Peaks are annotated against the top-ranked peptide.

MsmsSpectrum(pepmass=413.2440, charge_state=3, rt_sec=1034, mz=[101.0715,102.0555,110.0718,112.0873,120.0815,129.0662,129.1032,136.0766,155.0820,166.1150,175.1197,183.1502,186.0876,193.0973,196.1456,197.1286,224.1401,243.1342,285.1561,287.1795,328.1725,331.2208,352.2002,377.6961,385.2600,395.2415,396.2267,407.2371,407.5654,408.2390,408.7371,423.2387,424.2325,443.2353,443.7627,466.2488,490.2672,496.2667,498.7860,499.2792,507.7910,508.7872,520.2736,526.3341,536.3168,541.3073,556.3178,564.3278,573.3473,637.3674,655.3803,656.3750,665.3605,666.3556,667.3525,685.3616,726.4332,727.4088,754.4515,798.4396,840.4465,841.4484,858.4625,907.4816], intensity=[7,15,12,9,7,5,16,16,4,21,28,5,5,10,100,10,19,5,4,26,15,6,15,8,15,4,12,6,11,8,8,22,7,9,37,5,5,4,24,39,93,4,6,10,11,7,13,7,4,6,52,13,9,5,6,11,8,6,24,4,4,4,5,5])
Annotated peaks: nothing assigned
Suggested sequence: unidentified

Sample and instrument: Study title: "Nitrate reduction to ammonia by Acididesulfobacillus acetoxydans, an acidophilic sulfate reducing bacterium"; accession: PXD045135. This one is from Acididesulfobacillus acetoxydans. Recorded for this sample: strain: DSM 29876; material: cells; medium: anoxic basal medium with glycerol and yeast extract; time: mid-exponential phase; treatment: sulfate as electron acceptor (20 mM sulfate). Enzyme: trypsin. For these measurements the instrument was Orbitrap Exploris 480 and fragmentation was done by HCD.